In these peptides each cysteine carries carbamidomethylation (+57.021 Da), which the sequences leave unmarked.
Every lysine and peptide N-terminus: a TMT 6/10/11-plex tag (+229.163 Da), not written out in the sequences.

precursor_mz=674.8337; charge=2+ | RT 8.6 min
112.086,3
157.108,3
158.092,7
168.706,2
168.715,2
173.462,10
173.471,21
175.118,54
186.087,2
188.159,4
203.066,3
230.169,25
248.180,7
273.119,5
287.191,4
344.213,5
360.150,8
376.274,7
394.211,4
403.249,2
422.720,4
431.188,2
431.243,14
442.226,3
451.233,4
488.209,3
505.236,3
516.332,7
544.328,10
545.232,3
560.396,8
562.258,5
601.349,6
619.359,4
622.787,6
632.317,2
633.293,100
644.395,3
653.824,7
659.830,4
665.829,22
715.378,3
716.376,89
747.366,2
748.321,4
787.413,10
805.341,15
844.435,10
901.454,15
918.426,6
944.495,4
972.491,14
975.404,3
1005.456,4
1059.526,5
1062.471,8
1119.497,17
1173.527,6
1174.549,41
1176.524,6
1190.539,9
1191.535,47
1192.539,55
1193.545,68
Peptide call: GGSIGDAGGASDR
Confidence: 99%
Modifications: only the fixed ones
Formula: C50[13C]4H90N17[15N]O22
Mass error: -3.9 ppm
Explained intensity: 62%
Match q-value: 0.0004
From protein: Putative cell division control protein (CTHT_0027280, G0S6Y2)
Position in protein: 604-616
Observed mass: 1347.653 Da
Ions assigned:
112.086,3 [R-NH3 immonium]
157.108,3 [y1-H2O+]
158.092,7 [y1-NH3+]
168.706,2 [?]
168.715,2 [?]
173.462,10 [?]
173.471,21 [?]
175.118,54 [y1+]
186.087,2 [AGG internal]
188.159,4 [?]
203.066,3 [SD internal]
230.169,25 [intact tag]
248.180,7 [?]
273.119,5 [y2-NH3+]
287.191,4 [b1+]
344.213,5 [b2+]
360.150,8 [y3-NH3+]
376.274,7 [?]
394.211,4 [?]
403.249,2 [a3+]
422.720,4 [?]
431.188,2 [y4-NH3+]
431.243,14 [b3+]
442.226,3 [?]
451.233,4 [?]
488.209,3 [y5-NH3+]
505.236,3 [y5+]
516.332,7 [a4+]
544.328,10 [b4+]
545.232,3 [y6-NH3+]
560.396,8 [?]
562.258,5 [y6+]
601.349,6 [b5+]
619.359,4 [?]
622.787,6 [?]
632.317,2 [?]
633.293,100 [y7+]
644.395,3 [?]
653.824,7 [?]
659.830,4 [?]
665.829,22 [precursor-H2O++]
715.378,3 [?]
716.376,89 [b6+]
747.366,2 [?]
748.321,4 [y8+]
787.413,10 [b7+]
805.341,15 [y9+]
844.435,10 [b8+]
901.454,15 [b9+]
918.426,6 [y10+]
944.495,4 [a10+]
972.491,14 [b10+]
975.404,3 [?]
1005.456,4 [y11+]
1059.526,5 [b11+]
1062.471,8 [y12+]
1119.497,17 [?]
1173.527,6 [?]
1174.549,41 [b12+]
1176.524,6 [?]
1190.539,9 [?]
1191.535,47 [?]
1192.539,55 [?]
1193.545,68 [?]

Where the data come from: The biological source of the sample is Thermochaetoides thermophila. Recorded for this sample: strain: CGMCC 3.17990; material: mycelium; medium: CCM medium; time: 3 days growth; temperature: 30, 50 and 55 °C mixed in one TMT set; fraction: 2. For digestion, trypsin was used. Mass spectrometer Q Exactive Plus, fragmentation HCD.